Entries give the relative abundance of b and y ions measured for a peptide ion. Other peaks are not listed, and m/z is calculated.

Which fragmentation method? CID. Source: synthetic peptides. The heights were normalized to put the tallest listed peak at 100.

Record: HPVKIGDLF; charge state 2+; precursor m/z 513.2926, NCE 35
166.086|10 = y1
235.119|14 = b2
279.170|5 = y2
334.187|2 = b3
374.211|6 = b7^2
430.753|29 = b8^2
444.763|100 = y8^2
564.303|2 = y5
632.388|3 = b6
692.398|6 = y6
747.415|3 = b7
791.466|14 = y7
860.499|11 = b8
888.519|44 = y8

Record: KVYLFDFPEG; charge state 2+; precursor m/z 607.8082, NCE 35
228.171|3 = b2
302.135|66 = y3
391.234|7 = b3
449.203|26 = y4
457.245|1 = b7^2
504.318|36 = b4
505.771|19 = b8^2
564.230|30 = y5
570.292|51 = b9^2
651.386|59 = b5
711.298|31 = y6
766.413|28 = b6
824.383|11 = y7
913.482|100 = b7
987.446|7 = y8
1010.535|4 = b8

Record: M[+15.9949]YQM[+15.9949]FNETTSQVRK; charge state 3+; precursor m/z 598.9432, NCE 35
311.106|8 = b2
359.714|3 = y6^2
402.282|3 = y3
410.238|8 = y7^2
439.165|8 = b3
474.759|3 = y8^2
530.341|5 = y4
531.781|18 = y9^2
586.200|8 = b4
605.315|16 = y10^2
617.373|8 = y5
678.832|58 = y11^2
718.421|8 = y6
742.862|100 = y12^2
819.468|8 = y7
824.858|26 = b13^2

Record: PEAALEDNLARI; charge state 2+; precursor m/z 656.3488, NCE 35
227.103|14 = b2
288.203|8 = y2
298.140|17 = b3
359.240|8 = y3
369.177|14 = b4
415.722|6 = y7^2
472.324|6 = y4
482.261|12 = b5
507.783|2 = y9^2
543.301|4 = y10^2
586.367|23 = y5
590.801|100 = b11^2
607.822|3 = y11^2
611.304|12 = b6
701.394|29 = y6
726.330|11 = b7
830.437|66 = y7
840.373|3 = b8
943.521|44 = y8
953.457|5 = b9
1014.558|22 = y9
1024.495|4 = b10
1085.595|45 = y10
1214.638|4 = y11

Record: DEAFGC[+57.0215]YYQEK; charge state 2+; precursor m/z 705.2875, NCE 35
245.077|25 = b2
276.155|4 = y2
316.114|37 = b3
404.214|11 = y3
463.182|19 = b4
520.204|5 = b5
547.734|10 = y8^2
567.277|16 = y4
583.253|32 = y9^2
647.774|6 = y10^2
680.234|7 = b6
730.341|16 = y5
843.298|7 = b7
890.371|17 = y6
947.393|100 = y7
1006.361|10 = b8
1094.461|51 = y8
1134.420|9 = b9
1165.498|20 = y9
1263.462|8 = b10

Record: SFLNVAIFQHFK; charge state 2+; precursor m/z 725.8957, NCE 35
235.108|5 = b2
294.181|13 = y2
348.192|4 = b3
410.229|1 = y6^2
431.240|12 = y3
445.748|4 = y7^2
462.235|7 = b4
495.282|2 = y8^2
552.303|12 = y9^2
559.299|10 = y4
561.303|16 = b5
579.309|3 = b10^2
608.846|25 = y10^2
632.340|12 = b6
652.843|5 = b11^2
682.380|5 = y11^2
706.367|47 = y5
745.424|8 = b7
819.451|36 = y6
890.488|100 = y7
892.493|7 = b8
989.557|19 = y8
1020.551|3 = b9
1103.600|20 = y9
1157.610|18 = b10
1216.684|3 = y10
1304.679|11 = b11

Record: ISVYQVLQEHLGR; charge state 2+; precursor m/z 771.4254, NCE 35
232.140|7 = y2
300.192|2 = b3
345.224|15 = y3
463.255|3 = b4
476.272|3 = y8^2
482.283|39 = y4
540.301|6 = y9^2
591.314|6 = b5
611.326|48 = y5
621.833|61 = y10^2
655.859|5 = b11^2
671.367|45 = y11^2
690.382|14 = b6
714.883|33 = y12^2
739.385|67 = y6
803.466|6 = b7
852.469|100 = y7
931.525|6 = b8
951.537|63 = y8
1060.567|7 = b9
1079.596|40 = y9
1197.626|16 = b10
1242.659|16 = y10
1310.710|26 = b11
1341.727|2 = y11
1367.732|6 = b12

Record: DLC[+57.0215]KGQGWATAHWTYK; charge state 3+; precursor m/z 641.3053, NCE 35
229.118|12 = b2
310.176|7 = y2
351.666|1 = b6^2
367.685|4 = y5^2
380.176|1 = b7^2
389.149|19 = b3
403.203|9 = y6^2
411.224|16 = y3
453.727|24 = y7^2
473.216|12 = b8^2
489.246|19 = y8^2
508.735|4 = b9^2
517.244|4 = b4
559.258|24 = b10^2
574.265|9 = b5
582.285|7 = y9^2
594.777|7 = b11^2
597.303|46 = y4
610.796|26 = y10^2
663.306|26 = b12^2
674.825|4 = y11^2
702.324|19 = b6
703.336|51 = y12^2
734.362|50 = y5
756.346|13 = b13^2
759.345|13 = b7
767.383|66 = y13^2
805.399|38 = y6
806.870|22 = b14^2
847.399|100 = y14^2
888.402|38 = b15^2
906.447|60 = y7
945.425|13 = b8
977.484|38 = y8
1016.462|7 = b9
1117.510|6 = b10
1188.547|4 = b11

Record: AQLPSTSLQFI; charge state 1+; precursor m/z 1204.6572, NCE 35
598.320|3 = b6
685.352|4 = b7
708.393|7 = y6
795.425|1 = y7
798.436|12 = b8
892.477|100 = y8
926.494|23 = b9
1005.562|36 = y9
1073.563|47 = b10

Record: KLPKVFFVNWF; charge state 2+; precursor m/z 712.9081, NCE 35
242.186|7 = b2
283.705|2 = b5^2
339.239|2 = b3
352.166|11 = y2
466.208|8 = y3
467.334|5 = b4
480.307|1 = b8^2
537.329|5 = b9^2
543.792|2 = y8^2
565.277|7 = y4
566.402|18 = b5
592.319|14 = y9^2
630.369|100 = b10^2
648.861|15 = y10^2
859.414|8 = y6
860.539|17 = b7
958.482|3 = y7
959.608|36 = b8
1073.651|23 = b9
1086.577|1 = y8
1183.630|50 = y9
1296.714|7 = y10

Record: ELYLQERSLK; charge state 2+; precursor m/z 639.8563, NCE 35
243.134|9 = b2
260.197|5 = y2
347.229|9 = y3
406.197|14 = b3
437.261|14 = y7^2
503.330|45 = y4
510.261|14 = b8^2
519.281|100 = b4
575.335|59 = y9^2
632.373|64 = y5
760.431|64 = y6
776.383|9 = b6
873.515|55 = y7
932.484|14 = b7
1019.516|18 = b8
1036.579|32 = y8
1132.600|55 = b9